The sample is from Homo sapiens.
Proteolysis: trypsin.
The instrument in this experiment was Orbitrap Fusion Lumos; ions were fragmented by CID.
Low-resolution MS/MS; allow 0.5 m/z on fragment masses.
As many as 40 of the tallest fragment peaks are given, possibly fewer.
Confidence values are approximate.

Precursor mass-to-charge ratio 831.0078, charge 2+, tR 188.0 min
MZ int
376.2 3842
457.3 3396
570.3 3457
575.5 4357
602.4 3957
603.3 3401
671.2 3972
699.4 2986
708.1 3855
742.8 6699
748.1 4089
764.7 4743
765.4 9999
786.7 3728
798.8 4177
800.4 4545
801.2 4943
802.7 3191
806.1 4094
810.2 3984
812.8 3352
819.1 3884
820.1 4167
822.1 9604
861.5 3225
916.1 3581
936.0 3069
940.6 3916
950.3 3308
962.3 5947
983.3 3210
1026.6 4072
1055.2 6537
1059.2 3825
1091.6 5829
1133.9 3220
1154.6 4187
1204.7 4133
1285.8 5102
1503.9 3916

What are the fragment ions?
376.2 is y_1 +K[TMT6plex], 861.5 is y_5, 962.3 is y_6 +T, 1091.6 is y_7 +E, 1204.7 is y_8 +L, 457.3 is b_2 +[TMT6plex]-NI, 570.3 is b_3 +L, 699.4 is b_4 +E, 800.4 is b_5 +T, 1026.6 is b_7 +LL, 1154.6 is b_8 +Q, 1285.8 is b_9 +M, 822.1 is parent-H2O++

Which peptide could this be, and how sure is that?
[TMT6plex]-NILETLLQMK[TMT6plex], probability 99%

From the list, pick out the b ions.
b2, b3, b4, b5, b7, b8 and b9.

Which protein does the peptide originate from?
Small ribosomal subunit protein mS35 (MRPS35, P82673), residues 261 to 270.

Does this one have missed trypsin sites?
None.

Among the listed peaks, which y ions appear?
y1, y5, y6, y7 and y8.